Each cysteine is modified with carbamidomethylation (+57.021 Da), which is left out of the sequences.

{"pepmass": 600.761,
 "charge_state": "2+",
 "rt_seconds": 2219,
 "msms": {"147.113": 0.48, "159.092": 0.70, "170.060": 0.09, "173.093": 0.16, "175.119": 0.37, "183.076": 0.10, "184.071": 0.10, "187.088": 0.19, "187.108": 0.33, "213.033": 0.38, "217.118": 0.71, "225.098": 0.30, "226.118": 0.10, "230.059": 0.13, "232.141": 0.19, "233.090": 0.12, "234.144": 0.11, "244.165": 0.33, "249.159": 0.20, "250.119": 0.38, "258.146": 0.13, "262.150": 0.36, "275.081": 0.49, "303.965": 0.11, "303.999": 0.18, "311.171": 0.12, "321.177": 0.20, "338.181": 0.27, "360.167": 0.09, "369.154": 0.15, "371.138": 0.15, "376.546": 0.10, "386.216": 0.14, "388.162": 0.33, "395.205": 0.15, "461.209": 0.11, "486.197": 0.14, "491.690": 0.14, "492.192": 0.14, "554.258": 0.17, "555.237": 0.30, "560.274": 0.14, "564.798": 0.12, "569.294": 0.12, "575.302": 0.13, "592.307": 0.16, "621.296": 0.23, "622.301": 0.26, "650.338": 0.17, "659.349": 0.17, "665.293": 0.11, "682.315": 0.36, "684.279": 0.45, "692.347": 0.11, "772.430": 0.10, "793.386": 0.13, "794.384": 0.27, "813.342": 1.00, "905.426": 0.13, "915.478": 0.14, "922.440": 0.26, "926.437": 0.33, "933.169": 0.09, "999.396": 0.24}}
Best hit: CNLMQSEYR - firm, 99%
Molecular formula: C48H77N15O17S2
Calculated monoisotopic mass: 1199.5063 Da
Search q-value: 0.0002
Source protein: Syntaxin-4 (STX4, Q3SWZ3)
Location: 141-149
Neutral mass: 1199.507 Da
What each peak is:
ion	m/z
y1	175.12
y2	338.18
y4	554.26
y5	682.32
y7	926.44
b2	275.08
b3	388.16
y5-NH3	665.29
b3-NH3	371.14
a3	360.17
Likely interfering peptide: QEATLVVGGDGR/2 at m/z 601.31, with y2 232.14, y5 461.21, y6 560.27, y7 659.35, y8 772.43

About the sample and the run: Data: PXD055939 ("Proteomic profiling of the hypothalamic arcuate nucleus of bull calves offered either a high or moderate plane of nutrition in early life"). Sample source (organism): Bos taurus. Sample conditions: material: hypothalamic arcuate nucleus. Digestion: trypsin. Mass spectrometer Q Exactive HF, fragmentation HCD.